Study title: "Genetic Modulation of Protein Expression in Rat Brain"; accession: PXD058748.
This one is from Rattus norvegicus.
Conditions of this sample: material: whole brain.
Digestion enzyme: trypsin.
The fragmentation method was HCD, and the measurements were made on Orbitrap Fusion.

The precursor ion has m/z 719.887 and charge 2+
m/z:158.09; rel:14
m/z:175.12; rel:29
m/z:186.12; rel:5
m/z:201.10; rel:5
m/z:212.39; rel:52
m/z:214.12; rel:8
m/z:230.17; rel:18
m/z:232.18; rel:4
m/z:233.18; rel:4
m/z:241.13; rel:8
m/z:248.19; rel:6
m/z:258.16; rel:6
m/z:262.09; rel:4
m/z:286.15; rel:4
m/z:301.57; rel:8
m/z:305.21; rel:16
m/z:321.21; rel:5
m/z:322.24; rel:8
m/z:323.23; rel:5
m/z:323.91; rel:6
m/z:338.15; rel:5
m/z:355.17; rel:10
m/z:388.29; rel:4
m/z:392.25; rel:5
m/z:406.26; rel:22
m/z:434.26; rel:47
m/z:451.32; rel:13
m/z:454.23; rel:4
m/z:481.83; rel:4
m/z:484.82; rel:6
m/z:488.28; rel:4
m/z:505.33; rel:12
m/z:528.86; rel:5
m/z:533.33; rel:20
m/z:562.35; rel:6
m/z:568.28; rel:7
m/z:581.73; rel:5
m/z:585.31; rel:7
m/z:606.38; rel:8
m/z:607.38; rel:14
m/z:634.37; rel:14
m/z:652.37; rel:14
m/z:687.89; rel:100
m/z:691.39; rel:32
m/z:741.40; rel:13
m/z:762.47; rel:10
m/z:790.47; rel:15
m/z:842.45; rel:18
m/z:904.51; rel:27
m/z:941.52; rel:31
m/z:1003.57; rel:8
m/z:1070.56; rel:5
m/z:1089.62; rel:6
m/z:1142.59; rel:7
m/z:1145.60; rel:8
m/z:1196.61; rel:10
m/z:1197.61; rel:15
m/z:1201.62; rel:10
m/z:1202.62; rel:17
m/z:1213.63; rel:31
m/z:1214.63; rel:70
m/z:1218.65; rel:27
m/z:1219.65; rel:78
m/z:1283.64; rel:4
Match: [+304.2071]-EVTGVNVNM[+15.9949]R
Estimated confidence: 0.99
Elemental formula: C53[13C]7H104N16[15N]2O20S | Theoretical neutral mass: 1437.7571 Da | Bonds covered: 8 of 9 | Order not fixed by the main ion series: N8-M9
Ions assigned: y1+ = 175.12 | b1+ = 434.26 | b2+ = 533.33 | b3+ = 634.37 | b4+ = 691.39 | b5+ = 790.47 | b6+ = 904.51 | b7+ = 1003.57 | y1-NH3+ = 158.09 | y2-CH4SO+ = 258.16 | y5-CH4SO+ = 585.31 | y7-CH4SO+ = 741.40 | y8-CH4SO+ = 842.45 | y9-CH4SO+ = 941.52 | a1+ = 406.26 | a2+ = 505.33 | a3+ = 606.38 | a5+ = 762.47 | precursor-CH4SO++ = 687.89 | cleaved tag = 305.21